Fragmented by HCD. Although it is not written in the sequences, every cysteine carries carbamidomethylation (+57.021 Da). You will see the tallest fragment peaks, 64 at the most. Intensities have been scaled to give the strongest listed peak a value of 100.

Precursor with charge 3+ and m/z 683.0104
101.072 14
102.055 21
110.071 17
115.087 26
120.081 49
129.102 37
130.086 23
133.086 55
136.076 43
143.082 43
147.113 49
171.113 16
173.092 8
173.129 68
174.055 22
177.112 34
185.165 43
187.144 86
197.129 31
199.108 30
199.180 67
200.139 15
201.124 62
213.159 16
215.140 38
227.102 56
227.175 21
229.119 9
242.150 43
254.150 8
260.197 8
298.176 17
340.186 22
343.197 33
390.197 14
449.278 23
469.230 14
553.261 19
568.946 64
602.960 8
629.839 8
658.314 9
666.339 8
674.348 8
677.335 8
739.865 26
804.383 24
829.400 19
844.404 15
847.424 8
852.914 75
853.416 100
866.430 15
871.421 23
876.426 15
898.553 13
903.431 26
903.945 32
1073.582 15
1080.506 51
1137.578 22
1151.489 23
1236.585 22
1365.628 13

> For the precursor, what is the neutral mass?
Take the m/z, subtract 1.00728, multiply what remains by 3, and you get 2046.009 Da.

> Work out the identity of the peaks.
147.113 [y1], 390.197 [y3], 553.261 [y4], 666.339 [y5], 829.400 [y6], 1080.506 [y9], 1236.585 [y11], 1365.628 [y12], 739.865 [y13^2], 804.383 [y14^2], 852.914 [y15^2], 903.431 [y16^2], 143.082 [b2], 242.150 [b3], 343.197 [b4], 129.102 [y1-H2O], 130.086 [y1-NH3], 844.404 [y15-NH3^2], 115.087 [a2], 677.335 [parent-NH3^3], 298.176 [internal-VTP], 340.186 [internal-PEL], 469.230 [internal-PELE], 102.055 [immonium E], 110.071 [immonium H], 136.076 [immonium Y], 853.416 [y15^2 13C]

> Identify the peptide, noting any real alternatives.
AAVTPELEGVGGHYLYNEK
Confidence: confident, 99%
Could also be: -

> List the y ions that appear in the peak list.
y1, y3, y4, y5, y6, y9, y11, y12, y13, y14, y15 and y16.

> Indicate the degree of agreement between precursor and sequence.
The theoretical value, m/z 683.0092, yields a relative error of +1.7 ppm.

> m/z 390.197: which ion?
m/z 390.197 is identified as y3, representing the last 3 residues (NEK), charge 1+.

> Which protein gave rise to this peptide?
Polyprenol dehydrogenase (DHRSX, Q8N5I4), residues 280 to 298.